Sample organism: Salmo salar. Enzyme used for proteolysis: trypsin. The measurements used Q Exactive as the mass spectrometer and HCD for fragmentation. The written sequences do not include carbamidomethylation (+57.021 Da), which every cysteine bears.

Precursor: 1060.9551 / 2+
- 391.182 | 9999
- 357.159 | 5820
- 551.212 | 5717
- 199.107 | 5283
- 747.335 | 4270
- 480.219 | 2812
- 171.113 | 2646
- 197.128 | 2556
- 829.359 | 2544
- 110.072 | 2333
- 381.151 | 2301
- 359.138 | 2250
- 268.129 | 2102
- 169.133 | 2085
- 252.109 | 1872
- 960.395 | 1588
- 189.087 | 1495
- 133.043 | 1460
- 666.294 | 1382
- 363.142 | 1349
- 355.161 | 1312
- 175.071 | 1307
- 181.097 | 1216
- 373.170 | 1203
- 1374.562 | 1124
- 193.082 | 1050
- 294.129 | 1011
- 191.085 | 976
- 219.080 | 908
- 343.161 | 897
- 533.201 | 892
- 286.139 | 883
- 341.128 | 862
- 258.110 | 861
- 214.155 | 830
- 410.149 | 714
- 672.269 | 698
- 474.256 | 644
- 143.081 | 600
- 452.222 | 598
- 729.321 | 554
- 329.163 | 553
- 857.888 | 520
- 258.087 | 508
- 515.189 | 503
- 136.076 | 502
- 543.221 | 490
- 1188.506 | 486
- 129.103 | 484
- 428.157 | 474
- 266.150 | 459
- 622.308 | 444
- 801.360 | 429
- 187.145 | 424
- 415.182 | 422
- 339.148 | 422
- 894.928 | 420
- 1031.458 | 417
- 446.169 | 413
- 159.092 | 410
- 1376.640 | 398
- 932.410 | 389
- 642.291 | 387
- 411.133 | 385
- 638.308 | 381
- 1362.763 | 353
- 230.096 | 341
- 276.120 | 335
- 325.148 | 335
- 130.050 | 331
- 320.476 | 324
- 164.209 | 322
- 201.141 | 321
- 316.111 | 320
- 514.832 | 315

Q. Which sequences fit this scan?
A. HNEVWYMVEGEPVCPTSS
Posterior probability: 0.99

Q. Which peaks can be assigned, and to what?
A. 110.07 [immonium H], 133.04 [immonium C(cam)], 136.08 [immonium Y], 159.09 [immonium W], 169.13 [PV-CO internal], 171.11 [PT-CO internal], 175.07 [y2-H2O], 181.10 [PT-H2O internal], 189.09 [TS internal], 193.08 [y2], 197.13 [PV internal], 199.11 [PT internal], 252.11 [b2], 268.13 [VEG-H2O internal], 276.12 [y3-H2O], 286.14 [VEG internal], 294.13 [y3], 316.11 [EGE internal], 325.15 [NEV-H2O internal], 341.13 [CPT-H2O internal], 343.16 [NEV internal], 357.16 [PVC internal], 359.14 [CPT internal], 363.14 [b3-H2O], 373.17 [y4-H2O], 381.15 [b3], 391.18 [y4], 415.18 [VEGE internal], 446.17 [CPTS internal], 452.22 [a4], 480.22 [b4], 533.20 [y5-H2O], 551.21 [y5], 638.31 [a5], 642.29 [PVCPTS internal], 666.29 [b5], 729.32 [y7-H2O], 747.34 [y7], 829.36 [b6], 932.41 [a7], 960.40 [b7], 1188.51 [b9], 1374.56 [b11]

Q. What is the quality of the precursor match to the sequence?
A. Using the theoretical m/z of 1060.9562, one obtains an error of -1.1 ppm.

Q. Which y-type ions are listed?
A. y2, y3, y4, y5 and y7.

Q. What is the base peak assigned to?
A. Identity of m/z 391.182: y4 - the last 4 residues (PTSS), charge 1+.